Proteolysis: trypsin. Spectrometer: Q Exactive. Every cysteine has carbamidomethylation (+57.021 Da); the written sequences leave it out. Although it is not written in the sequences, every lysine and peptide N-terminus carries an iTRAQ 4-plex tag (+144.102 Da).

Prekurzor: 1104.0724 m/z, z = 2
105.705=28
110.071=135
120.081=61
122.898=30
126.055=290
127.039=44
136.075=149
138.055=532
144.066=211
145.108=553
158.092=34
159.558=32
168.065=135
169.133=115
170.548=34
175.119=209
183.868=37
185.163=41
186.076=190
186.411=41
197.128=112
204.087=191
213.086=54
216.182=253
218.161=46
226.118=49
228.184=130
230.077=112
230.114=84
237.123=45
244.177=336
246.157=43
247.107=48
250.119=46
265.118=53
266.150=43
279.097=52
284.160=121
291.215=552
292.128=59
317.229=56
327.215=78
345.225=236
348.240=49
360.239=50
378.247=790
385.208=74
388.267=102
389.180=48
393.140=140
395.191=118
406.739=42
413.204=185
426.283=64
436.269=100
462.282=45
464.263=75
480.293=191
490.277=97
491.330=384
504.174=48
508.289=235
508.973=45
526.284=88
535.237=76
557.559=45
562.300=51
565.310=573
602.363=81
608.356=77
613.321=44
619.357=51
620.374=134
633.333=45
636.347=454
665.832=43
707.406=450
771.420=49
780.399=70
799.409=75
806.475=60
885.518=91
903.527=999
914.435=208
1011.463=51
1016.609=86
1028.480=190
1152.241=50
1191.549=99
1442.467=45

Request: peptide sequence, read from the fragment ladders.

Given a precursor m/z of 1104.0724 and a charge of 2+, the neutral mass equals 2206.130 Da.

Starting from water plus a proton (19.018), the y series reads from the C-terminus:
y1 291.215: +272.197 = K(+144.10)
y2 378.247: +87.032 = S
y3 491.330: +113.083 = L/I
y4 620.374: +129.044 = E
y5 707.406: +87.032 = S
y6 806.475: +99.069 = V
y7 903.527: +97.052 = P
y8 1016.609: +113.082 = L/I
Final y -> MH+: 1190.53 = an unresolved gap

From a start of one proton (1.007), the b ions read from the N-terminal end:
b1 244.177: +243.170 = V with the terminal +144.10
b2 345.225: +101.048 = T
b3 508.289: +163.064 = Y
b4 565.310: +57.021 = G
b5 636.347: +71.037 = A
b6 799.409: +163.062 = Y
b7 914.435: +115.026 = D
b8 1028.480: +114.045 = N
b9 1191.549: +163.069 = Y

matched_peptide = VTYGAYDNYIPVSELSK; calculated_mass = 2206.140 Da. Caveat: nothing in these steps tells L from I.

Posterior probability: 0.99
Marked peaks: immonium Y (136.075), tag ion (145.108), internal PV-CO (169.133), internal PV (197.128), a1 (216.182), internal DN (230.077), internal TY-CO (237.123), b1 (244.177), internal TY-H2O (247.107), internal TY (265.118), internal PVS-H2O (266.150), internal YD (279.097), internal PVS (284.160), y1 (291.215), internal YGA (292.128), a2 (317.229), b2-H2O (327.215), b2 (345.225), y2-H2O (360.239), y2 (378.247), internal YDN (393.140), internal PVSE (413.204), a3 (480.293), b3-H2O (490.277), y3 (491.330), b3 (508.289), internal PVSEL (526.284), b4 (565.310), y4-H2O (602.363), a5 (608.356), internal PVSELS (613.321), y4 (620.374), b5 (636.347), y5 (707.406), a6 (771.420), b6 (799.409), y6 (806.475), y7-H2O (885.518), y7 (903.527), b7 (914.435), b8-NH3 (1011.463), y8 (1016.609), b8 (1028.480), b9 (1191.549)